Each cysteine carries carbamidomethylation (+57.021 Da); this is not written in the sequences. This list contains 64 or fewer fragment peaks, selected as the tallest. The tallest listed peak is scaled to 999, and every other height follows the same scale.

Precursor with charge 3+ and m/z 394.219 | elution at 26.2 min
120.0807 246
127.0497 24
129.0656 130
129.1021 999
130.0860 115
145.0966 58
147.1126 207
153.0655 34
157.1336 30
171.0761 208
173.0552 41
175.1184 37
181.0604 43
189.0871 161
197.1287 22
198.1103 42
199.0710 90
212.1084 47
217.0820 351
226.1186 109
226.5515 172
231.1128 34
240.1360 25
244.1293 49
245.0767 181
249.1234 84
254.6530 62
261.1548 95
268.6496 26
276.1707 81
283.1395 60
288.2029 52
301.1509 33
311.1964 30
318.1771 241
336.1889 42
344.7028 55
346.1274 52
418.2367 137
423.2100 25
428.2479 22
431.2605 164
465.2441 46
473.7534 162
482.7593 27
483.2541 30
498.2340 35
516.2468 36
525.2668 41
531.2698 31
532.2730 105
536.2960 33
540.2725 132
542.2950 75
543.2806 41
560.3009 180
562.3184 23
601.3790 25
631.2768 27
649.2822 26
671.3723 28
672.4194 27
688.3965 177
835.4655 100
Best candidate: HREIIDEIR (prob. 0.90)
Monoisotopic mass: 1179.6360 Da | Explained intensity: 5% | Cleavages seen: 5 of 8 | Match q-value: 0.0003 | Protein's organism: Fervidobacterium pennivorans | Precursor neutral mass: 1179.635 Da | Residues the ladder does not order: H1-E3, D6-E7
Peak labels:
| m/z | ion |
|---|---|
| 532.2730 | y4 |
| 288.2029 | y2 |
| 212.1084 | b3^2+ |
| 175.1184 | y1 |
| 536.2960 | b4 |
| 268.6496 | b4^2+ |
| 423.2100 | b3 |
Probable second peptide in the scan: TDEFKELGNK (3+, m/z 394.20): y1 147.1126, b2 217.0820, y2 261.1548, y3 318.1771, y4 431.2605, y5 560.3009, y6 688.3965, y7 835.4655

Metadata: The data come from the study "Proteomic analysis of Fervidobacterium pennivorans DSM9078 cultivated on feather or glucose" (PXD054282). Organism: Fervidobacterium pennivorans DSM 9078. Experimental condition: strain: DSM 9078; genome: CP003260. Peptides were produced with trypsin as the protease. Mass spectrometer used: Orbitrap Exploris 480.